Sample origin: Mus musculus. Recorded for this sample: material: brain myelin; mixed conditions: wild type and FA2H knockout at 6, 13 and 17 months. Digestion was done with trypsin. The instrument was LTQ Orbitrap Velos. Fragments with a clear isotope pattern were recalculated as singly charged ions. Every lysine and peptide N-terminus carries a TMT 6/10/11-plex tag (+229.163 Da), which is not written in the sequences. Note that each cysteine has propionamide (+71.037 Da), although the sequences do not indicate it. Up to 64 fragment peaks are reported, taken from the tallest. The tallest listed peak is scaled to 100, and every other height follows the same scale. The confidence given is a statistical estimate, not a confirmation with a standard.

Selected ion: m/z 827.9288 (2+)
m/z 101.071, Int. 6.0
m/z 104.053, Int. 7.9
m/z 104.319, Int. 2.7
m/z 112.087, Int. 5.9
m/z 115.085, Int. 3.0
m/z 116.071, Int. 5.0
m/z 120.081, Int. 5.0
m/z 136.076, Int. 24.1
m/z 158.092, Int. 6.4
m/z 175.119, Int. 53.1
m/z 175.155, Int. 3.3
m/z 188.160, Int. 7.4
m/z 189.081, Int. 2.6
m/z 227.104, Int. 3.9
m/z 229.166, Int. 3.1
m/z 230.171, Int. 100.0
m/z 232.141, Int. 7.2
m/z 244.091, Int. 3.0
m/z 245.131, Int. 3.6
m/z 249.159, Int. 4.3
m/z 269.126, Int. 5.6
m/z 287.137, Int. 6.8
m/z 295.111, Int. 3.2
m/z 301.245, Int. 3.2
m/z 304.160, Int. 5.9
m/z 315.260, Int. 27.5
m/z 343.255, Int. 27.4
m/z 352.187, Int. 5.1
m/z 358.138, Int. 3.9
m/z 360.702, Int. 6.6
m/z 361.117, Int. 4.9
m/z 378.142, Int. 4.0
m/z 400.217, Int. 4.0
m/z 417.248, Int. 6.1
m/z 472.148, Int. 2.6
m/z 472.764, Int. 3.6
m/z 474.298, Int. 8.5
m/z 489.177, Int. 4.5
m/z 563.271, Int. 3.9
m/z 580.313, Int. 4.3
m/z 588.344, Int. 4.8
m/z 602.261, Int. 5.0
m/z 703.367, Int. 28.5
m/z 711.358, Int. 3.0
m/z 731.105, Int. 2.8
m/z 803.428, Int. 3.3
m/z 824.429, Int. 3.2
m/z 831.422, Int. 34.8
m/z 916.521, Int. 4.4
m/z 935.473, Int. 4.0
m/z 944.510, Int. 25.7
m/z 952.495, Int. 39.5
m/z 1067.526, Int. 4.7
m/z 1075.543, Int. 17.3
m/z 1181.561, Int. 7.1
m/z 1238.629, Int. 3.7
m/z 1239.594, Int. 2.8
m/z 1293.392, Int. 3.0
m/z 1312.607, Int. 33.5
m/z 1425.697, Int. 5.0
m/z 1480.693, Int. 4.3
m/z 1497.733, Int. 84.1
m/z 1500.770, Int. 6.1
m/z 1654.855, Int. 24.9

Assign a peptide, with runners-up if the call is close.
IMNDQLMYLER
Chance of being right: 0.99

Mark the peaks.
230.171: whole tag
175.119: y1
952.495: y7
831.422: b5
1312.607: y10
703.367: b4
315.260: a1
343.255: b1
944.510: b6
1654.855: p
136.076: imm. Y
1075.543: b7
474.298: b2
104.053: imm. M
1181.561: y9
287.137: y2-NH3
158.092: y1-NH3
417.248: y3
101.071: imm. Q
112.087: imm. R-NH3
304.160: y2
361.117: int. MND
588.344: b3
1067.526: y8
489.177: int. MNDQ
916.521: a6
580.313: y4
400.217: y3-NH3
935.473: y7-NH3
358.138: int. NDQ
563.271: y4-NH3
1238.629: b8
245.131: int. LM
803.428: a5
824.429: y6
295.111: int. MY
711.358: y5

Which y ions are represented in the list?
y1, y2, y3, y4, y5, y6, y7, y8, y9 and y10.

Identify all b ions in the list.
b1, b2, b3, b4, b5, b6, b7 and b8.

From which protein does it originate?
Glutamate carboxypeptidase 2 (Folh1, O35409), residues 665 to 675.

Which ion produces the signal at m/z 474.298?
The peak at m/z 474.298 is assigned to b2, which represents the first 2 residues (IM), charge 1+.